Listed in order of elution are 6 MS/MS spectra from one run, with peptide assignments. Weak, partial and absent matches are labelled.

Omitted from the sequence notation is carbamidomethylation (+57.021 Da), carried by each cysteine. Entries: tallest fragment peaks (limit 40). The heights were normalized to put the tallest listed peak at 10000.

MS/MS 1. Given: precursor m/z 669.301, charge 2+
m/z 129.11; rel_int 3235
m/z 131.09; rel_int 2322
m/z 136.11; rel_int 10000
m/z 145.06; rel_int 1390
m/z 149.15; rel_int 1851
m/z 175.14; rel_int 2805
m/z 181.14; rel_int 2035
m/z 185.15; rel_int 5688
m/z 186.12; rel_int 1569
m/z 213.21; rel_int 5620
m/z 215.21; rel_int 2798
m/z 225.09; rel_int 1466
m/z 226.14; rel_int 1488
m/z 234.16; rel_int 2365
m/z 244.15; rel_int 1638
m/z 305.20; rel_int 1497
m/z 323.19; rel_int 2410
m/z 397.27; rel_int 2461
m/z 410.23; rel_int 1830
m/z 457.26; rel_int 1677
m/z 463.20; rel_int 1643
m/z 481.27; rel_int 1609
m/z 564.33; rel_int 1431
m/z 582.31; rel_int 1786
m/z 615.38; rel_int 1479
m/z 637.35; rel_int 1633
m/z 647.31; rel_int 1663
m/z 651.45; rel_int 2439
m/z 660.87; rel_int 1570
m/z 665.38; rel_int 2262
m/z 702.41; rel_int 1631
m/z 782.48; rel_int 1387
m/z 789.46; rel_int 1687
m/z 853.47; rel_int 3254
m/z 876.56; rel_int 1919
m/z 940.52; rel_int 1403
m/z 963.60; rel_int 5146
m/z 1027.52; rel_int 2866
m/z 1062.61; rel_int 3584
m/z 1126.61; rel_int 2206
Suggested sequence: not identified

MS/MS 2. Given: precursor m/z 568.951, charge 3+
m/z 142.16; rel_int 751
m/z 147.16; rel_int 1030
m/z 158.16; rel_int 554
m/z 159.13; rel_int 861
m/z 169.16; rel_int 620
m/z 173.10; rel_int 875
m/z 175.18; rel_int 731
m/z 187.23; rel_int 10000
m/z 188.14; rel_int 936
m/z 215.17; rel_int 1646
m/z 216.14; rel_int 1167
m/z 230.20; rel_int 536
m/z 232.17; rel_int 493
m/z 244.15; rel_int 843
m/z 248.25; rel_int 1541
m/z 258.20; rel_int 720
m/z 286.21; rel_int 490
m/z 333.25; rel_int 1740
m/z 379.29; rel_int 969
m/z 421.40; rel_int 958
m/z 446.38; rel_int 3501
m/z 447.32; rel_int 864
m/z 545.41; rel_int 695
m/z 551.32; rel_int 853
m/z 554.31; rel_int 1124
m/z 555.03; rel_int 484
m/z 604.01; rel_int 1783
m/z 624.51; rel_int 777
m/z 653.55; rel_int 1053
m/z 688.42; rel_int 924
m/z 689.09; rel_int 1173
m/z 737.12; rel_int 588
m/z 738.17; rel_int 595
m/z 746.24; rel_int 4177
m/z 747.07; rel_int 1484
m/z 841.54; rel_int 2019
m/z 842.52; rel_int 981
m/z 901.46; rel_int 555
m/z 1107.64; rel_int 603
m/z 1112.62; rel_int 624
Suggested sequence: not identified

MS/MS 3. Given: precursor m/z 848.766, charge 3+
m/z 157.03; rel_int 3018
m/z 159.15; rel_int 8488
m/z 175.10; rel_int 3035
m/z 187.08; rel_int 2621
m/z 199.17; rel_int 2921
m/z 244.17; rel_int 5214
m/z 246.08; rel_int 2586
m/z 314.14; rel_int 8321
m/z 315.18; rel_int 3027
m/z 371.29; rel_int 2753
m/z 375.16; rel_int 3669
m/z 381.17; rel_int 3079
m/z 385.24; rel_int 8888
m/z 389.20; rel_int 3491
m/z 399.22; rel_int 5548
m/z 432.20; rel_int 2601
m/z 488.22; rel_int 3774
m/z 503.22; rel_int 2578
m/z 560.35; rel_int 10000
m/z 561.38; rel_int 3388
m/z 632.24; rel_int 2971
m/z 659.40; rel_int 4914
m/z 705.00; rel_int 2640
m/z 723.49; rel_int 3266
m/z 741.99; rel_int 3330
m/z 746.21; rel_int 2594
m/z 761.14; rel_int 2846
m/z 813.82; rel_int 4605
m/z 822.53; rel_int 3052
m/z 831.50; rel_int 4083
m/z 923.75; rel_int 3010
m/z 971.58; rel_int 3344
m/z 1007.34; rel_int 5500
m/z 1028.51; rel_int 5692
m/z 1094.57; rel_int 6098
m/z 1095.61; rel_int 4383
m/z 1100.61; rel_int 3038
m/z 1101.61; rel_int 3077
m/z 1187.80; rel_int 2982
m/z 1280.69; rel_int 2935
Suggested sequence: unidentified

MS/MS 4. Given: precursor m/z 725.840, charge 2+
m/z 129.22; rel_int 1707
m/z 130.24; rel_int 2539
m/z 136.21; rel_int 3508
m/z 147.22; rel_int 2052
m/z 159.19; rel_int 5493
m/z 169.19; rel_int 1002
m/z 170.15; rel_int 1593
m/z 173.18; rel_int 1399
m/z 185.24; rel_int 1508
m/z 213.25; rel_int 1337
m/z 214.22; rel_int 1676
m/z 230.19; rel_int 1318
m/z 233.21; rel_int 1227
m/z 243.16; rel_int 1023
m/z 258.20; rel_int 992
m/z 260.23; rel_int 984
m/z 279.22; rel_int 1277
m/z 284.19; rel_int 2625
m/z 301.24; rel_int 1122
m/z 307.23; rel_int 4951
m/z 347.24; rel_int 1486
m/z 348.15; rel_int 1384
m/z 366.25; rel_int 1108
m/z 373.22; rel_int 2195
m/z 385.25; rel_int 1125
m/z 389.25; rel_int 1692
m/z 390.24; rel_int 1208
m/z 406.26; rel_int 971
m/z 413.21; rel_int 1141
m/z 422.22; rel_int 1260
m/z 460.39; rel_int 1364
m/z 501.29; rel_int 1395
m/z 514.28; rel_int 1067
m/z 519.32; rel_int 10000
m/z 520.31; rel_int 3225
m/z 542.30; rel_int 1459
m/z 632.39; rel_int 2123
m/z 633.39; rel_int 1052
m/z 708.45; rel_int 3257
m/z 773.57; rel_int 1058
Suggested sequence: WNEEFIIPDCK (confident)
Intensity explained: 46%
Bond coverage: 6 of 10
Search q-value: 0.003
Order taken from the database: W1-N2, E3-I6
Peak annotations: 129.22 = y1-H2O; 130.24 = y1-NH3; 147.22 = y1; 284.19 = b2-NH3; 301.24 = b2; 307.23 = y2; 413.21 = b3-NH3; 422.22 = y3; 501.29 = y4-H2O; 519.32 = y4; 520.31 = y4 isotope; 542.30 = b4-NH3; 632.39 = y5; 633.39 = y5 isotope

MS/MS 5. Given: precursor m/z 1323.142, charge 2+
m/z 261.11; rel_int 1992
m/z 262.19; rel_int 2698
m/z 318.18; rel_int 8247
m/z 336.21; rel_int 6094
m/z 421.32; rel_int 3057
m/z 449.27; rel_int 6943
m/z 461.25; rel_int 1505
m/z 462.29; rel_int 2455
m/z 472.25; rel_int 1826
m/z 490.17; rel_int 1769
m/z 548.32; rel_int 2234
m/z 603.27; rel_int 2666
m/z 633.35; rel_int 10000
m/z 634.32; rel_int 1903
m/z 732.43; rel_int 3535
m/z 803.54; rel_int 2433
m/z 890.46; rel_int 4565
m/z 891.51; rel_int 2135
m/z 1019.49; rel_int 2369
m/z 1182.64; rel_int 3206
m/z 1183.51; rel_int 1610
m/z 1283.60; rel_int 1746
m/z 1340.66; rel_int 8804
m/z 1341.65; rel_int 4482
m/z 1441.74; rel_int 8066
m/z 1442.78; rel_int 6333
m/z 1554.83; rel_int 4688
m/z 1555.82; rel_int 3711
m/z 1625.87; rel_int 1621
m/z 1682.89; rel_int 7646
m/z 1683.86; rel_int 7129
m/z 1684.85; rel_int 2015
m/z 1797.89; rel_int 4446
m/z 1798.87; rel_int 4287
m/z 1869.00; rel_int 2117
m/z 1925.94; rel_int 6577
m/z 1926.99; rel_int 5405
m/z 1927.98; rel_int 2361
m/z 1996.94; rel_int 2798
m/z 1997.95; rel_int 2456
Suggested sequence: not identified

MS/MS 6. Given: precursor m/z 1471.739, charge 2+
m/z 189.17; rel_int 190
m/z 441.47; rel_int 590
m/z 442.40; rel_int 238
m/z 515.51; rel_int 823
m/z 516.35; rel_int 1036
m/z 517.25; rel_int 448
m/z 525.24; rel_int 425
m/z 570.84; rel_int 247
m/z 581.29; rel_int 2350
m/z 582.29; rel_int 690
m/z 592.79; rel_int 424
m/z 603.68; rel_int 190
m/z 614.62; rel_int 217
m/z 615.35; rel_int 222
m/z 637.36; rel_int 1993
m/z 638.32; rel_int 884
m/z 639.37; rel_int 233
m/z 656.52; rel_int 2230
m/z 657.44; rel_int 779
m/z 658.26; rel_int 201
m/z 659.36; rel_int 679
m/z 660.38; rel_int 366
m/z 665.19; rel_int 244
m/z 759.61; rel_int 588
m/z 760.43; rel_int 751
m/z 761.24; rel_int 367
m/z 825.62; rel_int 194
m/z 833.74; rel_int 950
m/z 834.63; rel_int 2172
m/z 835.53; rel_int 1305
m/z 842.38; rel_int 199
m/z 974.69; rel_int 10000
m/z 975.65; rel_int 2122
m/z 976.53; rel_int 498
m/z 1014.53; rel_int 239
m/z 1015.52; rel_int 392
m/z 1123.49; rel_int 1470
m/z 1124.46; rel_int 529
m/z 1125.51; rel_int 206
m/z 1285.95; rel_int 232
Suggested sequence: none found

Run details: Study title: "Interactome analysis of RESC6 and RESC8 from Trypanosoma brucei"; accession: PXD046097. Sample: Trypanosoma brucei. Experimental condition: strain: procyclic form 29-13; material: mitochondrial extract; extract: streptavidin pulldown of biotinylated proteins; genotype: RESC8-TurboID, RESC14 RNAi. The protease used was trypsin. Instrument: Orbitrap Fusion Lumos (fragmentation by HCD). The fragment scans are low resolution (about ±0.5 m/z).